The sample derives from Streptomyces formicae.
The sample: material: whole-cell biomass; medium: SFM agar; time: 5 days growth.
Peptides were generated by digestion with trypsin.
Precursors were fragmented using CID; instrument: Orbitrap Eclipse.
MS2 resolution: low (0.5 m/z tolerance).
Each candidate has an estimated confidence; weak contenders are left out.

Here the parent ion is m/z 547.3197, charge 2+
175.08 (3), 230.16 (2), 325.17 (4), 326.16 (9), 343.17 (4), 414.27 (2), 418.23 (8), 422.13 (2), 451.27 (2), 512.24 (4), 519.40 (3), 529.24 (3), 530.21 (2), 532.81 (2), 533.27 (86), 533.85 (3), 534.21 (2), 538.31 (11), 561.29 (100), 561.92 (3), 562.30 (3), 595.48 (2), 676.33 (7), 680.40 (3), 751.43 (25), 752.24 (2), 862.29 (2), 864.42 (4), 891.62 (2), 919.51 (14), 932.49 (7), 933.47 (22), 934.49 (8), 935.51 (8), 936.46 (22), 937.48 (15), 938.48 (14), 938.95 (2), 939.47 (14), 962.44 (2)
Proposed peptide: [TMTpro]-LDFAPAR (0.99)
Chemical formula: C44[13C]7H81N11[15N]2O13
Error: -0.4 ppm
Share of listed intensity explained: 64%
Backbone bonds with an ion: 5 of 6
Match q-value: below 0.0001
Source protein: Transcriptional regulator, TetR family (KY5_6076, A0A291QHZ1)
Protein positions: 201-207
Taxon: Streptomyces formicae
Observed mass: 1092.625 Da
Order not shown by the fragments: P5-A6
Assigned peaks: 561.29 [y5] | 533.27 [b2] | 751.43 [b4] | 919.51 [b6] | 538.31 [prec-H2O^2] | 326.16 [y3-NH3] | 418.23 [b1] | 676.33 [y6] | 343.17 [y3] | 325.17 [y3-H2O] | 680.40 [b3] | 175.08 [y1] | 414.27 [y4] | 752.24 [b4 M+1]